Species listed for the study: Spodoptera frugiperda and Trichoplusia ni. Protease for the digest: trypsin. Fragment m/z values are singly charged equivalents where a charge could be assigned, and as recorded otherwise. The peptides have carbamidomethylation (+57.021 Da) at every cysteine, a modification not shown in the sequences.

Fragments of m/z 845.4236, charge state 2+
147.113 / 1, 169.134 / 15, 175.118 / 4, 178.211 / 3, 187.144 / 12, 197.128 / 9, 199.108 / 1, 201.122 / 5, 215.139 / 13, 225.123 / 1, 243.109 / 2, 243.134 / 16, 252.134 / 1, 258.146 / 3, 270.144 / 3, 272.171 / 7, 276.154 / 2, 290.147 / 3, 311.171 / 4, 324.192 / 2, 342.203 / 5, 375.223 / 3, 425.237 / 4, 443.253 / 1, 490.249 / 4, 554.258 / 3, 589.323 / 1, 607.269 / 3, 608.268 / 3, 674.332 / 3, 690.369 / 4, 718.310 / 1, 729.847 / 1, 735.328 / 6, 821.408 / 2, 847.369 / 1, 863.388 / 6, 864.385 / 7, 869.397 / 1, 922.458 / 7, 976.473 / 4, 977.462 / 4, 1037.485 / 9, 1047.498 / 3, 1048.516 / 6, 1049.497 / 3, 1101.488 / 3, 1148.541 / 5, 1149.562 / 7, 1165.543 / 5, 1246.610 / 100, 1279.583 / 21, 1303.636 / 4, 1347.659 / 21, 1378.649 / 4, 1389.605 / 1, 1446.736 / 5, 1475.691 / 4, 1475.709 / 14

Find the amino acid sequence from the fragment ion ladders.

The 2+ precursor at m/z 845.4236 corresponds to a neutral mass of 1688.833 Da.

y series read C-terminus first; origin at water plus a proton (19.018):
y1 147.113: +128.095 = K
y2 276.154: +129.041 = E
y3 375.223: +99.069 = V
y4 490.249: +115.026 = D
y5 589.323: +99.074 = V
y6 690.369: +101.046 = T
y7 821.408: +131.039 = M
y8 922.458: +101.050 = T
y9 1037.485: +115.027 = D
y10 1165.543: +128.058 = Q
y11 1279.583: +114.040 = N
y12 1378.649: +99.066 = V
y13 1475.709: +97.060 = P
MH+ - last y ion: 214.13 = perhaps L/I + T (order unknown)

From these steps alone: [214.13]PVNQDTMTVDVEK.

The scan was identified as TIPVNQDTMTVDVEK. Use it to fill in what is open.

- TI: calculated 214.132, observed 214.13
The peptide's calculated mass is 1688.829 Da.

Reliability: 99%
Peak labels: 147.113 y(1), 276.154 y(2), 375.223 y(3), 490.249 y(4), 589.323 y(5), 690.369 y(6), 821.408 y(7), 922.458 y(8), 1037.485 y(9), 1165.543 y(10), 1279.583 y(11), 1378.649 y(12), 1475.709 y(13), 215.139 b(2), 258.146 y(2)-H2O, 729.847 y(13)-NH3^2, 197.128 b(2)-H2O, 187.144 a(2), 311.171 int(PVN), 554.258 int(PVNQD)